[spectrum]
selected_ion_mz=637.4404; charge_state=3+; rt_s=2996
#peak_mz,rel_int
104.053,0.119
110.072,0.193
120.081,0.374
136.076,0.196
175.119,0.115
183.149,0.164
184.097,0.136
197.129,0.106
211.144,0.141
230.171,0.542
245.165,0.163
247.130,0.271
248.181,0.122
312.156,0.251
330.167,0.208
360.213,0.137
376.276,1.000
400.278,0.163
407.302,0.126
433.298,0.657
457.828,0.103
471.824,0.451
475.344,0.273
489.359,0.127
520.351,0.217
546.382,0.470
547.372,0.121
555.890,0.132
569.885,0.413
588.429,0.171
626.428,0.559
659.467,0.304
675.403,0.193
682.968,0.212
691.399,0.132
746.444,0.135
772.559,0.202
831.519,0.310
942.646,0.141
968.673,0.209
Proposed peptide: [+229.1629]-K[+229.1629]LLEPVLLLGK[+229.1629]
Reliability: confident, 99%
Modified residues: a TMT 6/10/11-plex tag on the N-terminus, a TMT 6/10/11-plex tag on K1 and a TMT 6/10/11-plex tag on K11
Formula: C83[13C]12H167N16[15N]3O20
Monoisotopic mass: 1909.2948 Da
Error: +2.4 ppm
Matched intensity: 56%
Cleavages seen: 8 of 10
Measured neutral mass: 1909.299 Da
Fragment ions: internal PV 197.129; tag ion 230.171; y1 376.276; b3 2+ 407.302; y2 433.298; b4 2+ 471.824; b5 2+ 520.351; y3 546.382; b6 2+ 569.885; b7 2+ 626.428; y4 659.467; b8 2+ 682.968; y5 772.559; b4 942.646; y7 968.673

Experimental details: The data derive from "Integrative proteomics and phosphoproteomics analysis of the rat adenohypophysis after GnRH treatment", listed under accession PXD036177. Sample from Rattus norvegicus. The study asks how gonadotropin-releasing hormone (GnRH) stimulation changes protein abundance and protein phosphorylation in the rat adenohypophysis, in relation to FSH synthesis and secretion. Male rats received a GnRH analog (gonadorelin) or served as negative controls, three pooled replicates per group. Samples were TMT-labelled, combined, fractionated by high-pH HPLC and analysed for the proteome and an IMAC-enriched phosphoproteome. Protease: trypsin. These are HCD spectra acquired on Q Exactive HF.